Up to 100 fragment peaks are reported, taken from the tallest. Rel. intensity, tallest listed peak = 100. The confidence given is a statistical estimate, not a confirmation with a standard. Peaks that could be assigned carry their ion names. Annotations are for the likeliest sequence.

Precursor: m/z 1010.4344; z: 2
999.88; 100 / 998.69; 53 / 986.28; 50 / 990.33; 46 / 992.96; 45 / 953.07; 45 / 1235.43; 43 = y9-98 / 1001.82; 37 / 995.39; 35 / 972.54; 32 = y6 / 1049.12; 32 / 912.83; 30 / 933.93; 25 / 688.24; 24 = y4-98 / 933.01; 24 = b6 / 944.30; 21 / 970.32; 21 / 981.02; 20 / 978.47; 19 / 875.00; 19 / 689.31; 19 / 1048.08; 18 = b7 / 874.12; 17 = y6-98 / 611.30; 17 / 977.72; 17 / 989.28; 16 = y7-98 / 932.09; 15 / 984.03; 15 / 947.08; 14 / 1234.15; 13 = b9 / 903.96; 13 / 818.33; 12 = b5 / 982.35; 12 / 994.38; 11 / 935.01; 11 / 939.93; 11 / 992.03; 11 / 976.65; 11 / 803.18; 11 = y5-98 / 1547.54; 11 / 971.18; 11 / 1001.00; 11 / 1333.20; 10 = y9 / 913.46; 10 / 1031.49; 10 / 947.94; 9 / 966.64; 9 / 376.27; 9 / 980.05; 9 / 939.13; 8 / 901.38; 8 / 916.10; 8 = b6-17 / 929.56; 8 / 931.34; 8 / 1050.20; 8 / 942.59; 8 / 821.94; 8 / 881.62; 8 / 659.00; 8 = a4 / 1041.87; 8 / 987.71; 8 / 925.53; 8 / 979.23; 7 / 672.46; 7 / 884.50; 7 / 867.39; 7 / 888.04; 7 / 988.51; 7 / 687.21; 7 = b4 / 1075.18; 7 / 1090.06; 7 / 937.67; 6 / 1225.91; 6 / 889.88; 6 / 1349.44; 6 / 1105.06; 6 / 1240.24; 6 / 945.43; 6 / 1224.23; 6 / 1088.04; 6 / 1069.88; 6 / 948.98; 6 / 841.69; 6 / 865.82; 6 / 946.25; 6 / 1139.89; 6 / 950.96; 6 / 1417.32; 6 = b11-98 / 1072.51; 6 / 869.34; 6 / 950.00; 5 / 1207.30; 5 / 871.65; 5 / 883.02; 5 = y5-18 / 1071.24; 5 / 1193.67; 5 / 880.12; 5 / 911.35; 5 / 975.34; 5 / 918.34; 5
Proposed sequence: (+229.16)-EQAEMDDADNS(+79.97)EK(+229.16)
Posterior probability: 99%
Error: -0.2 ppm | Share of listed intensity explained: 18% | Bonds covered: 5 of 12 | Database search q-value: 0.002 | Observed mass: 2018.854 Da

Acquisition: Sample species: Mus musculus. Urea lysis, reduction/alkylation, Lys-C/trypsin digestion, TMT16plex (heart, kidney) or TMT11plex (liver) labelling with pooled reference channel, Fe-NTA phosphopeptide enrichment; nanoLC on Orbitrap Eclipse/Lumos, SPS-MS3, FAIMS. Conditions of this sample: strain: Collaborative Cross strains (mixed in multiplex); material: liver; treatment: fasted 6 hours; extract: Fe-NTA phosphopeptide enrichment; multiplexed samples: male and female mice of 58 Collaborative Cross strains plus pooled reference. The peptides result from digestion with trypsin. Fragmentation = CID. Fragments were measured at unit resolution, so match them within 0.5 m/z.